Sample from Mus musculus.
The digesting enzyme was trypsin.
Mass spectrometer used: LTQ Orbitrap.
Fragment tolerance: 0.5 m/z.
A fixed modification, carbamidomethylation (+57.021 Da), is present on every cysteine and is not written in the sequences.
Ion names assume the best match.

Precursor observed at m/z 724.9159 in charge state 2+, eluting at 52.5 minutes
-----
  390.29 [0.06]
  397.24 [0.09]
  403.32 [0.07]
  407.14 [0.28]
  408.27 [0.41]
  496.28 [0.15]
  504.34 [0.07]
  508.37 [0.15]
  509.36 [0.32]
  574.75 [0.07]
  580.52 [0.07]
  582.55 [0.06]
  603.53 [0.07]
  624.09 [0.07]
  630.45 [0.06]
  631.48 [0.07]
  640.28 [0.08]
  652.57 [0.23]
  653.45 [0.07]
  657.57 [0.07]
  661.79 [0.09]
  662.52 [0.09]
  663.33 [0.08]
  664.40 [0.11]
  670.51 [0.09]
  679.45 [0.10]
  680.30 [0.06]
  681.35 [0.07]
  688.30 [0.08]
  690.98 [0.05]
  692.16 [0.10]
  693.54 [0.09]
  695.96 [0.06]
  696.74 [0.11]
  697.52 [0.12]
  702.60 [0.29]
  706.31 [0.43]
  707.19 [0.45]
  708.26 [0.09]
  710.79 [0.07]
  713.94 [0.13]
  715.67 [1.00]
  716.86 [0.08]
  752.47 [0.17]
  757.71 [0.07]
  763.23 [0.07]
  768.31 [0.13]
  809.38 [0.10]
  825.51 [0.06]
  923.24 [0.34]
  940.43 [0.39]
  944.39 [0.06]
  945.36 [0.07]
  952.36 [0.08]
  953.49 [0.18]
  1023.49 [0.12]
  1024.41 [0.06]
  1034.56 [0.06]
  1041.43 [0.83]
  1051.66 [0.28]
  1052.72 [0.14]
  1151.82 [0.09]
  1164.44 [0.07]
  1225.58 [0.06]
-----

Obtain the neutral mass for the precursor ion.
The calculation (m/z − 1.00728) × 2 returns 1447.817 Da.

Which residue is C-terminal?
Lysine, written K.

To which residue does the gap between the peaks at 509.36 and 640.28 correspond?
That is a gap of 130.92, so it matches methionine (M) (residue mass 131.04).

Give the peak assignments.
y4-H2O = 390.29; b4 = 397.24; y4 = 408.27; b5 = 496.28; y5 = 509.36; y6 = 640.28; y7-H2O = 679.45; y7 = 697.52; parent-H2O++ = 715.67; b7 = 752.47; b8 = 809.38; y8 = 825.51; b9 = 940.43; y9 = 953.49; b10-H2O = 1023.49; y10-H2O = 1034.56; b10 = 1041.43; y11 = 1151.82; b12 = 1225.58

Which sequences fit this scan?
ALIVVQQGMTPSAK[Label:13C(6)] (confidence 0.99)

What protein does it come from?
DNA-directed RNA polymerases I, II, and III subunit RPABC1 (Polr2e, Q80UW8), residues 102 to 115.

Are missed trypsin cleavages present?
No site was missed.